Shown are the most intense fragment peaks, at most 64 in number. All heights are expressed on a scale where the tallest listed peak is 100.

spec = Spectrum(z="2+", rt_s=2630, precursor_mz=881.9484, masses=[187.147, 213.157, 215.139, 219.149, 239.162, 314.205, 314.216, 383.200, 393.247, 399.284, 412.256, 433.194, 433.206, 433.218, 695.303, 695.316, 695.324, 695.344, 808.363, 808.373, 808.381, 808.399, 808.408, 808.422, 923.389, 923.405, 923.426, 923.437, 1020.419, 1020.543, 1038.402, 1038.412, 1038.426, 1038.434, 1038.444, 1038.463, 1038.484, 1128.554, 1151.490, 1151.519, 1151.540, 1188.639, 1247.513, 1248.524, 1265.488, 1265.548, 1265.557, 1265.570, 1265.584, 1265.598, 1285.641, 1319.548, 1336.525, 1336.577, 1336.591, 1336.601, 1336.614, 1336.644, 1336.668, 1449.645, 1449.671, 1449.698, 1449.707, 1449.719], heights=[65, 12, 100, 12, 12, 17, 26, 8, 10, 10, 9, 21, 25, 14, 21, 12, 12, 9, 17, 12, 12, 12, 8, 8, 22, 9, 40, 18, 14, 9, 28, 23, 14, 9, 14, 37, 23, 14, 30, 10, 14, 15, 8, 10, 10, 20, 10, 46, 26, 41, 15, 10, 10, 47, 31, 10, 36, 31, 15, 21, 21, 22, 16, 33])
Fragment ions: 433.206 y(3) +REE, 695.303 y(5) +FD, 808.381 y(6) +L, 923.405 y(7) +D, 1038.434 y(8) +D, 1151.519 y(9) +I, 1265.570 y(10) +N, 1336.601 y(11) +A, 1449.698 y(12) +L, 215.139 b(2) +TL, 314.205 b(3) +V, 808.422 b(14)^2+, 1020.419 y(8)-H2O, 1248.524 y(10)-NH3, 187.147 a(2), 412.256 int. LANI
Top hit: TLVLANIDDLFDREE - firm
Chemical formula: C77H123N19O28
Calculated monoisotopic mass: 1761.8785 Da
Bond coverage: 11 of 14
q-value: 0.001
Observed mass: 1761.882 Da
Order not fixed by the main ion series: T1-L2, F11-D12, R13-E14

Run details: Sample: Homo sapiens. Experimental condition: run type: fraction series; strain: IHW09063; material: HLA-homozygous B lymphoblastoid cells; medium: RPMI with 15% fetal bovine serum and sodium pyruvate; extract: HLA-DQ-bound peptides (SPVL3 antibody affinity eluate); fraction: RP-HPLC fraction 26. Sample preparation did not include digestion with a protease. MS/MS acquired on TripleTOF 5600.